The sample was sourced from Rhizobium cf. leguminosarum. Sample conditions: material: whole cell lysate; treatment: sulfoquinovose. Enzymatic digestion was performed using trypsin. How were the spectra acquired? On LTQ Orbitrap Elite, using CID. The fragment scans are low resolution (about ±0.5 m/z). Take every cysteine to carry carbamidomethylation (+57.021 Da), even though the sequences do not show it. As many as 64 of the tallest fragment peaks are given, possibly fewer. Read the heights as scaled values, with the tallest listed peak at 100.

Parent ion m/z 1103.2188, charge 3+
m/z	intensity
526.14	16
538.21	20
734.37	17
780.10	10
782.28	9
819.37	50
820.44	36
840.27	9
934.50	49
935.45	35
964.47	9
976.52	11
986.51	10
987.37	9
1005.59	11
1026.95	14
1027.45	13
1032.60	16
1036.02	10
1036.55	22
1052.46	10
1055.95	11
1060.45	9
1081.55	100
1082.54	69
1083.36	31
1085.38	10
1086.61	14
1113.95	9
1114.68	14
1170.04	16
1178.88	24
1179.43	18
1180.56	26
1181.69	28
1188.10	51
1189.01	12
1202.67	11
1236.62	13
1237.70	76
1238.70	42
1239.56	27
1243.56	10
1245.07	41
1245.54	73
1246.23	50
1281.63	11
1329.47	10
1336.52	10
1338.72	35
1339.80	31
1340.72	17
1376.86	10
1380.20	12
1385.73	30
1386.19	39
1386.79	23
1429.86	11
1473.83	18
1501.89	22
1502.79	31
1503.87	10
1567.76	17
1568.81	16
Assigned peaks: 538.21 y4, 819.37 y7 +PAI, 934.50 y8 +D, 1081.55 y9 +F, 1180.56 y10 +V, 1237.70 y11 +G, 1338.72 y12 +T, 526.14 b5, 986.51 b9, 1036.02 b19²⁺, 1113.95 b21²⁺ +GV, 1245.54 b23²⁺ +FD, 1329.47 b25²⁺ +PA, 1385.73 b26²⁺ +I, 1567.76 b29²⁺ +SYL, 976.52 b18-H2O²⁺, 1026.95 b19-H2O²⁺, 1376.86 b26-H2O²⁺, 1501.89 y13 or b28-H2O²⁺, 935.45 y8 M+1, 1082.54 y9 M+1, 1238.70 y11 M+1, 1339.80 y12 M+1
Possible peptides:
1. GPDQKPTDFSYSIASLVYTGVFDPAISYLR (confidence 90%)
Elemental formula: C153H227N35O47
Calculated monoisotopic mass: 3306.6449 Da
Precursor mass error: -3.1 ppm
Matched intensity: 50%
Bond coverage: 11 of 29
Precursor neutral mass: 3306.635 Da
Stretches of unproven order: G1-K5, P6-F9, S10-Y18, P24-A25, S27-L29